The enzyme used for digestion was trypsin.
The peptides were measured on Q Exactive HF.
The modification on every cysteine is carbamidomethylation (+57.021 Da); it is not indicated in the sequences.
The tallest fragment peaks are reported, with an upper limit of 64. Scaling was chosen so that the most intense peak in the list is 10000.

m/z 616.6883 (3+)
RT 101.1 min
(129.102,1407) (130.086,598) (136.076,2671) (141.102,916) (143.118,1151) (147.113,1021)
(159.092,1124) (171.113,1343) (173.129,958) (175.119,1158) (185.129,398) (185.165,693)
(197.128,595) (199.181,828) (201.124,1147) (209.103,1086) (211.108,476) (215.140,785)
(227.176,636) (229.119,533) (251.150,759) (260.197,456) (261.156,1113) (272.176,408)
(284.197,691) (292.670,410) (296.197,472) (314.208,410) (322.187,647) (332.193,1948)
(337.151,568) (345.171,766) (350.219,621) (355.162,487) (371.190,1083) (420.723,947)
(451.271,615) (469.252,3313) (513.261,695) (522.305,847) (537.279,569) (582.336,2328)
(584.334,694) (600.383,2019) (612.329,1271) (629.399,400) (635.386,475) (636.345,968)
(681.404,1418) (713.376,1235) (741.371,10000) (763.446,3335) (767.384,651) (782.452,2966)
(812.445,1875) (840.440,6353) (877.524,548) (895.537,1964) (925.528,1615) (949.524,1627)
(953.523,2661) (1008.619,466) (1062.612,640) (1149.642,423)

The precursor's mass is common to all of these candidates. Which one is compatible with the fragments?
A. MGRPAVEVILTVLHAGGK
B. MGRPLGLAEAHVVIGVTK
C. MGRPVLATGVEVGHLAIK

MGRPAVEVILTVLHAGGK, listed as A. b and y ions with a match: 18 for A, 3 for B and 3 for C.

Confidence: almost certain
Peak labels: 129.102 y1-H2O | 130.086 y1-NH3 | 143.118 int(AV-CO) | 147.113 y1 | 171.113 int(AV) | 173.129 int(TV-CO) | 197.128 int(LT-H2O) | 199.181 int(IL-CO) | 201.124 int(TV) | 209.103 int(HA) | 211.108 int(VE-H2O) | 215.140 int(LT) | 227.176 int(IL) | 229.119 int(VE) | 251.150 int(LH) | 261.156 y3 | 296.197 int(LTV-H2O) | 314.208 int(LTV) | 322.187 int(LHA) | 332.193 y4 | 345.171 b3 | 350.219 int(VLH) | 371.190 b7++ | 420.723 b8++ | 469.252 y5 | 513.261 b5 | 582.336 y6 | 584.334 b11++ | 612.329 b6 | 681.404 y7 | 713.376 a7 | 741.371 b7 | 782.452 y8 | 812.445 a8 | 840.440 b8 | 877.524 y9-H2O | 895.537 y9 | 925.528 a9 | 953.523 b9 | 1008.619 y10 | 1149.642 b11-H2O